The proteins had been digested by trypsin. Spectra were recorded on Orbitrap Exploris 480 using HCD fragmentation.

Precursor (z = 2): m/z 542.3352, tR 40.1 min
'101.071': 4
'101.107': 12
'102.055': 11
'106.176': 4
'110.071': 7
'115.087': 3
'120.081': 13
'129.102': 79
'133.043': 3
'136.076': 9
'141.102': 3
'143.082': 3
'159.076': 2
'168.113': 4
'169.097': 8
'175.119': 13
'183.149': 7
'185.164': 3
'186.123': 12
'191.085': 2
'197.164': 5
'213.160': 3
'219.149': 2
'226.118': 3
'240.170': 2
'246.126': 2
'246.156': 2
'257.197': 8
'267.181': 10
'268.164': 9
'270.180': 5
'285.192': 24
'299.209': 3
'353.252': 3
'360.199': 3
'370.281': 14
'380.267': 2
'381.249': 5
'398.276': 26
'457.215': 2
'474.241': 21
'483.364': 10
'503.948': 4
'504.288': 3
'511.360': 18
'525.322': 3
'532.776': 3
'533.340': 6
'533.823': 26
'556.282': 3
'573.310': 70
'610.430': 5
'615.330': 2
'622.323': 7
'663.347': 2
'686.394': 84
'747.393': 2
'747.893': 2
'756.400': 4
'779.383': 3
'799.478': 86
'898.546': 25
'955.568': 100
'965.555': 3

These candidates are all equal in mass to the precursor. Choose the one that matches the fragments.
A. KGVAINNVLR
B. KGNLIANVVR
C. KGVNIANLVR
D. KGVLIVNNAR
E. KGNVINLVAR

It's D: KGVLIVNNAR. The b and y ion matches total 6 for A, 4 for B, 6 for C, 14 for D and 5 for E.

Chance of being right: 99%
Peaks accounted for: {"y1": 175.119, "y2": 246.156, "y3": 360.199, "y4": 474.241, "y5": 573.310, "y6": 686.394, "y7": 799.478, "y8": 898.546, "y9": 955.568, "b2": 186.123, "b3": 285.192, "b4": 398.276, "b5": 511.360, "b6": 610.430, "y4-NH3": 457.215, "y5-NH3": 556.282, "b2-H2O": 168.113, "b2-NH3": 169.097, "b3-H2O": 267.181, "b3-NH3": 268.164, "b4-H2O": 380.267, "b4-NH3": 381.249, "a1": 101.107, "a3": 257.197, "a4": 370.281, "a5": 483.364, "precursor-NH3++": 533.823, "internal VL-CO": 185.164, "internal VL": 213.160, "internal GVL": 270.180}